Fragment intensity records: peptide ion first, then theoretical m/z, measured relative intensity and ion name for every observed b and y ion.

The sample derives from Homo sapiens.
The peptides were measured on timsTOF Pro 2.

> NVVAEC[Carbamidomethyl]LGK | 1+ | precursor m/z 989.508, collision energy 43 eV
477.249 (999) = y4
606.292 (489) = y5
673.297 (312) = b6
786.381 (460) = b7
843.403 (340) = b8

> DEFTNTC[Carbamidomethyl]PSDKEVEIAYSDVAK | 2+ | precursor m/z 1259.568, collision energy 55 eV
432.245 (573) = y4
493.193 (999) = b4
519.277 (401) = y5
682.341 (331) = y6
708.284 (146) = b6
753.378 (706) = y7
866.462 (592) = y8
868.314 (496) = b7
995.504 (630) = y9
1167.426 (414) = b10
1223.615 (484) = y11
1351.710 (165) = y12
1424.563 (484) = b12
1650.822 (426) = y15
1652.674 (312) = b14

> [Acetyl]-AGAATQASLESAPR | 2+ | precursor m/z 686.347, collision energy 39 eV
313.151 (999) = b4
343.209 (582) = y3
430.241 (503) = y4
559.283 (388) = y5
672.367 (481) = y6
759.400 (747) = y7
830.437 (992) = y8
958.495 (683) = y9
1059.543 (891) = y10
1130.580 (79) = y11

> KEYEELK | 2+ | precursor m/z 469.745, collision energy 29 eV
260.197 (211) = y2
389.239 (187) = y3
421.208 (300) = b3
518.282 (187) = y4
550.251 (355) = b4
679.293 (566) = b5
792.377 (222) = b6
810.388 (999) = y6

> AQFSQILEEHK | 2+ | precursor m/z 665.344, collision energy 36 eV
284.172 (874) = y2
347.171 (958) = b3
542.257 (691) = y4
655.341 (999) = y5
675.346 (541) = b6
768.425 (458) = y6
896.484 (708) = y7
983.516 (250) = y8
1130.584 (425) = y9

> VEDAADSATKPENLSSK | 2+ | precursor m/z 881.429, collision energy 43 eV
344.145 (749) = b3
415.182 (537) = b4
601.246 (624) = b6
774.399 (999) = y7
902.494 (275) = y8
988.458 (387) = b10
1003.542 (631) = y9
1074.579 (319) = y10
1085.511 (593) = b11
1276.638 (468) = y12
1347.675 (556) = y13

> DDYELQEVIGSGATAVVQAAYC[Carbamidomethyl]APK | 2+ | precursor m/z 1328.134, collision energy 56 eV
475.233 (943) = y4
636.251 (485) = b5
638.297 (725) = y5
764.310 (915) = b6
780.371 (471) = y7
893.352 (556) = b7
908.429 (915) = y8
992.421 (859) = b8
1105.505 (809) = b9
1106.566 (999) = y10
1278.651 (859) = y12
1478.665 (302) = b14

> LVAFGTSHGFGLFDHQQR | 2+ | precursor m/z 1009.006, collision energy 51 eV
568.295 (620) = y4
676.366 (646) = b7
683.322 (887) = y5
870.447 (749) = b9
1000.496 (861) = y8
1187.621 (525) = b12
1204.586 (999) = y10

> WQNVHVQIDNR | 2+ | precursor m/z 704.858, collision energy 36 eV
315.145 (487) = b2
404.189 (379) = y3
517.273 (439) = y4
528.257 (405) = b4
645.331 (999) = y5
665.315 (586) = b5
744.400 (706) = y6
764.384 (258) = b6
881.459 (370) = y7
980.527 (289) = y8
1094.570 (366) = y9